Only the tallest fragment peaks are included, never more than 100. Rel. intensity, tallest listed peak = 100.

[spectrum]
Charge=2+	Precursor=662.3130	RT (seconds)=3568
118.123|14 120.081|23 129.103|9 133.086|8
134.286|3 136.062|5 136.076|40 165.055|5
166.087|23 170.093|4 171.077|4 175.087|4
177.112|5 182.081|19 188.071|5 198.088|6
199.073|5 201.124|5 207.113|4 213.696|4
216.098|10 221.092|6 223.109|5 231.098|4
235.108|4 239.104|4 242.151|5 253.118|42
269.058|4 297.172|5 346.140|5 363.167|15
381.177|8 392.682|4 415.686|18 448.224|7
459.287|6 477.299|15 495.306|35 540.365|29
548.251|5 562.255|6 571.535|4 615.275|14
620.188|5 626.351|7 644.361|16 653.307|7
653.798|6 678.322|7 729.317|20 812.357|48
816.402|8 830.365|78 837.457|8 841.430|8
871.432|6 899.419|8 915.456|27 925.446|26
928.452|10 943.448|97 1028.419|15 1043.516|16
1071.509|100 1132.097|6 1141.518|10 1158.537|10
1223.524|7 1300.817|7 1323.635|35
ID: REEAENTLQSF (prob. 99%)
PTMs: none; Monoisotopic mass: 1322.6103 Da; Precursor mass error: +0.9 ppm; Matched intensity: 58%; Bond coverage: 6 of 10; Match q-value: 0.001; From protein: Vimentin (VIM, P08670); Protein positions: 196-206; Measured neutral mass: 1322.611 Da
Assigned peaks: 1071.509 -> b9 | 943.448 -> b8 | 830.365 -> b7 | 812.357 -> b7-H2O | 253.118 -> y2 | 915.456 -> a8 | 925.446 -> b8-H2O | 120.081 -> immonium F | 166.087 -> y1 | 729.317 -> b6 | 415.686 -> b7²⁺ | 1043.516 -> a9 | 363.167 -> y3-H2O | 615.275 -> b5 | 216.098 -> internal-NT | 1141.518 -> b10-NH3 | 1158.537 -> b10 | 381.177 -> y3 | 653.307 -> parent-H2O²⁺ | 198.088 -> internal-NT-H2O | 653.798 -> parent-NH3²⁺ | 242.151 -> internal-LQ | 235.108 -> y2-H2O

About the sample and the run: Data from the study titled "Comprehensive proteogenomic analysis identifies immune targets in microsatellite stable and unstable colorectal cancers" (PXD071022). Sample organism: Homo sapiens. Sample preparation did not include digestion with a protease. These spectra were measured on Orbitrap Ascend.